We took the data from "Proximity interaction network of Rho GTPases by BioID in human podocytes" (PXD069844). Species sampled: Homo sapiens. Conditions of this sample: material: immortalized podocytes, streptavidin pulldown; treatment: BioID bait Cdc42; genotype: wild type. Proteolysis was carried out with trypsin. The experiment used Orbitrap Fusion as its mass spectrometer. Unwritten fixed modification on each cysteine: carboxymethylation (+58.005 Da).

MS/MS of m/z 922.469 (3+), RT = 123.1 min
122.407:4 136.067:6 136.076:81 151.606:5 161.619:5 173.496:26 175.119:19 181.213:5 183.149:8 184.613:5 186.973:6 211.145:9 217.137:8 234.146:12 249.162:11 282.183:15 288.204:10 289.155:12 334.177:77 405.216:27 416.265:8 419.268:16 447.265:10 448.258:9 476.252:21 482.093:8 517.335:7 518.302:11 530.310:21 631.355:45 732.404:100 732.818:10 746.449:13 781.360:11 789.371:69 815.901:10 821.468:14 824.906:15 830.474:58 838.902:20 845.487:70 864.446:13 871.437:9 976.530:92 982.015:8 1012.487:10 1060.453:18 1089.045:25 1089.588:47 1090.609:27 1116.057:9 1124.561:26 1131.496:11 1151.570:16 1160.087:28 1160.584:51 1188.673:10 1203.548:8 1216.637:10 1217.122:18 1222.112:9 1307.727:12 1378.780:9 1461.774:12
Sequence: IGYLAASQSFHEGTDVIMLTTNQIR - 99%
PTMs: none
Theoretical neutral mass: 2764.3854 Da
Explained intensity: 64%
Cleavages seen: 16 of 24
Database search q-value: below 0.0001
Protein match: AP-3 complex subunit delta-1 (AP3D1, O14617)
Organism: Homo sapiens
Stretches of unproven order: I1-Y3, S7-F10, H11-E12, G13-D15
Annotation: 732.40 y6; 976.53 y8; 136.08 imm. Y; 334.18 b3; 845.49 y7; 789.37 b15 2+; 1160.58 y21 2+ isotope; 631.36 y5; 1160.09 y21 2+; 405.22 int. GYLA; 1124.56 y20 2+; 1089.05 y19 2+; 530.31 y4; 838.90 b16 2+; 175.12 y1; 419.27 a4; 1151.57 y21-NH3 2+; 864.45 y15 2+; 1461.77 y13; 518.30 b5; 288.20 y2; 1216.64 y22 2+; 1188.67 y10; 447.27 b4; 1116.06 y20-NH3 2+; 416.27 y3